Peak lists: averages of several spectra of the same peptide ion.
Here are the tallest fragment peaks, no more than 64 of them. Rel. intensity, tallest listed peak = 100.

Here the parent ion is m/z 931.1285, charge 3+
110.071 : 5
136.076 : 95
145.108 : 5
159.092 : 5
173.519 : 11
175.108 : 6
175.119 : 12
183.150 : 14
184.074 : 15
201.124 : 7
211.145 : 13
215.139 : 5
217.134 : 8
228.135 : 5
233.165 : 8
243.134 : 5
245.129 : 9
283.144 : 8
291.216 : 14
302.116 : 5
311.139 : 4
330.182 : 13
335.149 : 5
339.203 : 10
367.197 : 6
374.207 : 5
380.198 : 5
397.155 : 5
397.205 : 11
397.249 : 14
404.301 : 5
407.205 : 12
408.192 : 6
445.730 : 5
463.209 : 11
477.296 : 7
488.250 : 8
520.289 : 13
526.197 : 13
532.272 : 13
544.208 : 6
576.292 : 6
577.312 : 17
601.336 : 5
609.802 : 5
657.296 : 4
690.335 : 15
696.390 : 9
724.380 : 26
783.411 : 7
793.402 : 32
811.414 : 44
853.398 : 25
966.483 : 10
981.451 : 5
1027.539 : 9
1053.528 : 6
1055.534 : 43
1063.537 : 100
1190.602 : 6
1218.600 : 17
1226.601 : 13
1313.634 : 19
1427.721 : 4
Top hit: (itraq4)-FDLGFSPFYFISYPLYNIQC(cam)R (99%)
Molecular formula: C133[13C]3H187N28[15N]O33S
Explained intensity: 76%
Bonds covered: 17 of 20
Ions assigned: [(175.119, "y1"), (335.149, "y2"), (463.209, "y3"), (576.292, "y4"), (690.335, "y5"), (853.398, "y6"), (966.483, "y7"), (1063.537, "y8"), (532.272, "y8²⁺"), (1226.601, "y9"), (1313.634, "y10"), (407.205, "b2"), (520.289, "b3"), (577.312, "b4"), (724.380, "b5"), (811.414, "b6"), (1055.534, "b8"), (1218.600, "b9"), (793.402, "b6-H2O"), (696.390, "a5"), (783.411, "a6"), (1027.539, "a8"), (1190.602, "a9"), (183.150, "internal-PL-CO"), (201.124, "internal-IS"), (211.145, "internal-PL"), (217.134, "internal-PF-CO"), (228.135, "internal-NI"), (245.129, "internal-PF"), (283.144, "internal-FY-CO"), (311.139, "internal-FY"), (374.207, "internal-YPL"), (408.192, "internal-PFY"), (488.250, "internal-PLYN"), (601.336, "internal-PLYNI"), (136.076, "Imm-Y"), (145.108, "tag ion")]

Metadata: The sample was taken from Plasmodium falciparum. The fragmentation method was HCD.